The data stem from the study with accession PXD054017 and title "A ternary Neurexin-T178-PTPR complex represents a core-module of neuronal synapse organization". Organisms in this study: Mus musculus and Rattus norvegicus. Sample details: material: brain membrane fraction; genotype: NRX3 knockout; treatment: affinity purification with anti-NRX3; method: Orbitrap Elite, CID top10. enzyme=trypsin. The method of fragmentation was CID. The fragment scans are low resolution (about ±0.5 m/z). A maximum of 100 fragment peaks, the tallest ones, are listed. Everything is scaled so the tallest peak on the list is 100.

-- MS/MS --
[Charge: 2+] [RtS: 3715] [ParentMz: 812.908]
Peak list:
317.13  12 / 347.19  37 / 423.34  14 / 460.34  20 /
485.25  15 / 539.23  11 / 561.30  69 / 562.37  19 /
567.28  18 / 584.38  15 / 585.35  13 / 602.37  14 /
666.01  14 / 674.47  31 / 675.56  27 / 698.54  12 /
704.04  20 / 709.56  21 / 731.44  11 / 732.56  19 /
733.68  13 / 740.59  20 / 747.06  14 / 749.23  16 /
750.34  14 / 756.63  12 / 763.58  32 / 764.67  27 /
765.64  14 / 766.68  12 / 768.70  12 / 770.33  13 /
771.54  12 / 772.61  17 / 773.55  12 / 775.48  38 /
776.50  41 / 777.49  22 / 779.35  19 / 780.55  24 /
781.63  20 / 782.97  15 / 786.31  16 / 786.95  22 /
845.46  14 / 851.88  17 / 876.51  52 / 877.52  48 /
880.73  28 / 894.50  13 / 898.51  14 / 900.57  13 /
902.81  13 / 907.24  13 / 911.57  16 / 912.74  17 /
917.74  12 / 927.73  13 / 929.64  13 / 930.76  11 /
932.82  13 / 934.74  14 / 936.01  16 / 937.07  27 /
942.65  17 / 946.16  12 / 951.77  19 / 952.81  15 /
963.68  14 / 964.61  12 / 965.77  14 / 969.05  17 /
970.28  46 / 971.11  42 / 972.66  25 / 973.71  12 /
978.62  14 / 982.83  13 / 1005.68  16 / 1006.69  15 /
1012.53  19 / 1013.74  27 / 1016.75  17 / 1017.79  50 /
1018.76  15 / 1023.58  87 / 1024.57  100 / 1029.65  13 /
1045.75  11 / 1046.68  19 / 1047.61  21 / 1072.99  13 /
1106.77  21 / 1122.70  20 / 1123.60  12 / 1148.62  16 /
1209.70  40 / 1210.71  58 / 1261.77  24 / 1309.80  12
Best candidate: SNDVSVFTTLTIN(deam)GR, 95%
Elemental formula: C69H113N19O26 | Calculated monoisotopic mass: 1623.8104 Da | Matched intensity: 23% | Cleavages seen: 10 of 14 | Protein's organism: Mus musculus | Neutral mass: 1623.801 Da
Marked peaks:
347.19  y3
460.34  y4
561.30  y5
674.47  y6
775.48  y7
876.51  y8
1023.58  y9
1122.70  y10
1209.70  y11
317.13  b3
602.37  b6
485.25  b5-H2O
584.38  b6-H2O
1148.62  b11-NH3
562.37  y5 isotope
1123.60  y10 isotope